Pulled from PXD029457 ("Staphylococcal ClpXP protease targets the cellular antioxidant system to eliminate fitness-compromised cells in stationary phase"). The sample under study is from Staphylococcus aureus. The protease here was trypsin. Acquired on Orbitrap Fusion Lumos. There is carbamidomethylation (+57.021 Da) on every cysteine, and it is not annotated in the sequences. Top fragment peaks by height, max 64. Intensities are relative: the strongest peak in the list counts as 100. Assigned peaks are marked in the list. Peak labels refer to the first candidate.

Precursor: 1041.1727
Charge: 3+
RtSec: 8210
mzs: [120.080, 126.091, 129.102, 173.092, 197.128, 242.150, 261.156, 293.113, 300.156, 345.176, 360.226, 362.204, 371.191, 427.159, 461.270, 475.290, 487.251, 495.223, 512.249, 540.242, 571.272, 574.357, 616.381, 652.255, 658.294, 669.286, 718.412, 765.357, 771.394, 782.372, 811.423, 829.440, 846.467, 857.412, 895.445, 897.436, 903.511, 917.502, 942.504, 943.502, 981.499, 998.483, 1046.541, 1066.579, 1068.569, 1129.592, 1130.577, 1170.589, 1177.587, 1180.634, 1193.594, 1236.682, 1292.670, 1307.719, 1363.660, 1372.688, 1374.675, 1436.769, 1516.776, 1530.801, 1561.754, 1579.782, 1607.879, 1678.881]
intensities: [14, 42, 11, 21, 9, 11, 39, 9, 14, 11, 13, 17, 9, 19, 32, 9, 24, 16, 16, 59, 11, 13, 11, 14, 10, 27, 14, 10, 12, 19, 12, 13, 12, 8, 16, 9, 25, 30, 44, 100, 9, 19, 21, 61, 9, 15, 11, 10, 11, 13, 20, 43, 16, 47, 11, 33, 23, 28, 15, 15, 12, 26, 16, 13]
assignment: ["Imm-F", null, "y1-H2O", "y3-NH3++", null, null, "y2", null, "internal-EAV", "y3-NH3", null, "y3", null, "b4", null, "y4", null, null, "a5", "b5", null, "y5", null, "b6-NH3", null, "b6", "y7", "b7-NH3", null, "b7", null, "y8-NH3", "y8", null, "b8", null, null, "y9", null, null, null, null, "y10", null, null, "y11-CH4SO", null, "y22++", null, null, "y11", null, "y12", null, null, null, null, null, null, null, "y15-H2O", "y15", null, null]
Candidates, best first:
#1 [Gln->pyro-Glu]-QNSNIELIASENFVSEAVM[Oxidation]EAQGSVLTNK: 99%
PTMs: cyclisation to pyroglutamate on the N-terminus and oxidation on M19
Molecular formula: C132H213N35O50S
Calculated mass: 3120.4921 Da
Intensity explained: 40%
Taxon: Staphylococcus aureus
Residues the ladder does not order: Q1-N4, A9-V14, S15-A17, G23-S24, N28-K29